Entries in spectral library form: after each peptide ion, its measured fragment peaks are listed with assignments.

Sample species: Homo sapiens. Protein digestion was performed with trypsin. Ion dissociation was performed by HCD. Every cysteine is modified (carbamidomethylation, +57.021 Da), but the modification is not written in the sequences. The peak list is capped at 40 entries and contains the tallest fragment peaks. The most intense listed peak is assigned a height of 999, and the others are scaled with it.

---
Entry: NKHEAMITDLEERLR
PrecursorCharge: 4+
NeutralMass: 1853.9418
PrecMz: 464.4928
MZ: [110.071, 120.081, 129.102, 136.076, 175.119, 185.165, 201.123, 217.137, 231.124, 255.127, 287.177, 290.645, 309.653, 318.166, 332.164, 362.193, 375.235, 398.710, 408.240, 456.275, 494.267, 509.252, 516.277, 572.819, 580.283, 636.345, 638.340, 673.858, 685.362, 694.297, 711.323, 723.375, 738.377, 780.400, 798.447, 815.476, 857.438, 875.450, 913.473, 1014.522]
int: [155, 391, 197, 92, 203, 112, 64, 66, 66, 59, 145, 128, 65, 143, 71, 52, 38, 46, 463, 70, 67, 56, 999, 516, 100, 38, 219, 106, 68, 48, 124, 62, 60, 119, 47, 17, 17, 18, 42, 47]
annotation: ["Imm-H", null, null, null, "y1", null, null, null, null, "b4^2", "y4^2", "b5^2", null, null, null, "b3-18", null, null, "y6^2", null, null, null, "y8^2", "y9^2", "b5", null, "y10^2", "y11^2", "y5-17", "b6-17", "b6", null, "y12^2", null, "y6-17", "y6", null, null, "y7-17", "y8-17"]
Conf.: 99%

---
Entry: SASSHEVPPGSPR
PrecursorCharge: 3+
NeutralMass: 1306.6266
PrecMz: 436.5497
MZ: [110.071, 129.102, 131.081, 159.076, 175.119, 186.124, 214.118, 255.145, 257.142, 267.108, 272.171, 300.124, 305.669, 312.130, 335.661, 348.651, 416.225, 441.172, 470.200, 488.255, 497.775, 513.278, 540.240, 571.246, 585.372, 599.242, 610.331, 670.315, 680.299, 698.310, 709.398, 749.368, 758.423, 815.428, 838.440, 848.442, 866.479, 994.541]
int: [171, 291, 360, 146, 92, 97, 140, 72, 240, 51, 208, 79, 372, 52, 126, 57, 214, 164, 73, 48, 80, 999, 86, 68, 76, 388, 499, 65, 70, 304, 78, 17, 12, 14, 71, 20, 18, 48]
annotation: ["Imm-H", null, "a2", "b2", "y1", null, null, "y2-17", "y5^2", "internal-HE", "y2", "b6^2", "y6^2", "internal-SSH", null, null, "y4", "internal-SSHE", "b5", "y9^2", null, "y5", null, "a6", null, "b6", "y6", "a7", "b7-18", "b7", "y7", null, null, null, "y8", null, null, null]
Conf.: 99%